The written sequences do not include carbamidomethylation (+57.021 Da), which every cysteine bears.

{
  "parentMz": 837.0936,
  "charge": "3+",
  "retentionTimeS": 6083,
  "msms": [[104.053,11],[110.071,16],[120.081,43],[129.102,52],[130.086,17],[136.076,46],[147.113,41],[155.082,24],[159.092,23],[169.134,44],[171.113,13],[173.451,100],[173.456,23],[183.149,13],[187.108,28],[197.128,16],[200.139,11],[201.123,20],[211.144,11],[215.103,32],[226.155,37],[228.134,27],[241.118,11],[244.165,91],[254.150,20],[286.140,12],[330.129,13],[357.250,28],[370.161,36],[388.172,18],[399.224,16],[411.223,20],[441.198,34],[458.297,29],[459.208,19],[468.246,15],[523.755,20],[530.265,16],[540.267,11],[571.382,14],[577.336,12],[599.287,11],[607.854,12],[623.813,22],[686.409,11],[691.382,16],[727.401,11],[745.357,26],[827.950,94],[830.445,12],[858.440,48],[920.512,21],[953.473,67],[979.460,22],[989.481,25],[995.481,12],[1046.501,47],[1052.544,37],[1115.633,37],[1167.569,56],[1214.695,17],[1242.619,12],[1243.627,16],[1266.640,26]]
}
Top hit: MNGLISQVM(ox)GPVVDVDFNGYLPK
Probability: 0.85
Could also be: M(ox)NGLISQVMGPVVDVDFNGYLPK 0.05
Modifications: oxidation on M9
Formula: C112H177N27O34S2
Calculated monoisotopic mass: 2508.2393 Da
Error: +7.8 ppm
Matched intensity: 38%
Backbone bonds with an ion: 9 of 22
Protein match: F0F1 ATP synthase subunit beta (CFH80_03040, A0A2D3WI98)
Location: 1-23
Species: Sulfurospirillum cavolei
Ion assignments under the best match:
104.053: immonium M
120.081: immonium F
129.102: y1-H2O
130.086: y1-NH3
136.076: immonium Y
147.113: y1
226.155: y2-H2O
244.165: y2
254.150: GPV internal
330.129: DVD internal
357.250: y3
411.223: PVVD internal
577.336: y5
599.287: b6-NH3
691.382: y6
953.473: y8
1052.544: y9
1167.569: y10
1243.627: b12
1266.640: y11

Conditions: Species listed for the study: Sulfurospirillum multivorans and Sulfurospirillum cavolei NBRC 109482. The proteins had been digested by trypsin. The fragmentation method was HCD, and the measurements were made on Orbitrap Fusion.